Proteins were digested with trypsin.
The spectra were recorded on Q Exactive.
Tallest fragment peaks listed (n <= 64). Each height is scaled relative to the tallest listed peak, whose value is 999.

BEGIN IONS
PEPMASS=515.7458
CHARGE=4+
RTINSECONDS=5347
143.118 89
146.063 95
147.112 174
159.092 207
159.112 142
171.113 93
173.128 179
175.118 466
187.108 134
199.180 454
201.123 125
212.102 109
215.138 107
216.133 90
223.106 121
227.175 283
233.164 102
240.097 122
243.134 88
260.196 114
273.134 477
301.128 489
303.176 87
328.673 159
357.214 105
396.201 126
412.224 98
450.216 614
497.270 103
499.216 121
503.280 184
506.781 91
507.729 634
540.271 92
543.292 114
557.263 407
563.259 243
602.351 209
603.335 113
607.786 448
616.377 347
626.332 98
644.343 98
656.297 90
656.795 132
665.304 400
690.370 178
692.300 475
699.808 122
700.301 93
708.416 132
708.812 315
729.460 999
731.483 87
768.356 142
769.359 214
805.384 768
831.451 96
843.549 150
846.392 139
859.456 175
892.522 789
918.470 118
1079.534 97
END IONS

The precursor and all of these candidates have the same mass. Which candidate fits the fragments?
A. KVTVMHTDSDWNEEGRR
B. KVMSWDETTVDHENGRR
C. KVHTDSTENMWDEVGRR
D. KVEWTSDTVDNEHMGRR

D, which is KVEWTSDTVDNEHMGRR.

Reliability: 99%
Annotation: 507.729 = y8++; 450.216 = y7++; 175.118 = y1; 607.786 = y10++; 557.263 = y9++; 665.304 = y11++; 708.812 = y12++; 159.092 = imm. W; 328.673 = y5++; 768.356 = y6-NH3; 846.392 = b7; 656.795 = y11-H2O++ isotope; 699.808 = y12-H2O++; 499.216 = y8-NH3++; 543.292 = b4; 357.214 = b3; 644.343 = b5; 626.332 = b5-H2O; 700.301 = y12-NH3++; 656.297 = y11-H2O++